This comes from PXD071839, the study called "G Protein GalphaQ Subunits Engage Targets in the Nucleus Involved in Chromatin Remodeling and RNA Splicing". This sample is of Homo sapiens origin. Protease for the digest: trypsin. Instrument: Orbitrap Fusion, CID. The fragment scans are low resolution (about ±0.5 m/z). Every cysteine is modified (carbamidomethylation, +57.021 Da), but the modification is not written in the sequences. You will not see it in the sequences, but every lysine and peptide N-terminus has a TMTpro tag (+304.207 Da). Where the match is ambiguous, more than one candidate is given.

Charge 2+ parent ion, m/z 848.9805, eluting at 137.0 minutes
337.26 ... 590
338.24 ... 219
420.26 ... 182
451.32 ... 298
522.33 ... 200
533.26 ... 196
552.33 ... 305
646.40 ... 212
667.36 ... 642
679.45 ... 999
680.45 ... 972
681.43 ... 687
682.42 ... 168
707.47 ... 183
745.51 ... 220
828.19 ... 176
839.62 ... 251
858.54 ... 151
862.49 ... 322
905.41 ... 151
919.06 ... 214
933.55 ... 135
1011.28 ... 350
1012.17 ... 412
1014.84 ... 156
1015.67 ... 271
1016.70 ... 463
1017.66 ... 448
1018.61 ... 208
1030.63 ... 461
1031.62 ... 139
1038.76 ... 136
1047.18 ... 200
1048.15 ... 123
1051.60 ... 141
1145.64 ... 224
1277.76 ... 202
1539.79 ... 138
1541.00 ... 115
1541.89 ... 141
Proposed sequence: DIIVIGN[Deamidated]DITYR
ID confidence: 99%
Precursor error: +5.7 ppm
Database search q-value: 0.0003
Protein match: Acetyl-CoA carboxylase 1 (ACACA, Q13085)
Residues: 1676-1687
Organism: Homo sapiens
Precursor neutral mass: 1695.946 Da
Residues the ladder does not order: G6-N7, I9-T10, Y11-R12
Peaks accounted for:
* 667.36 = y5
* 1030.63 = b7
* 552.33 = y4
* 1145.64 = b8
* 745.51 = b4
* 338.24 = y2
* 646.40 = b3
* 1277.76 = y11
* 533.26 = b2
* 420.26 = b1
* 858.54 = b5
* 1051.60 = y9
* 1031.62 = b7 isotope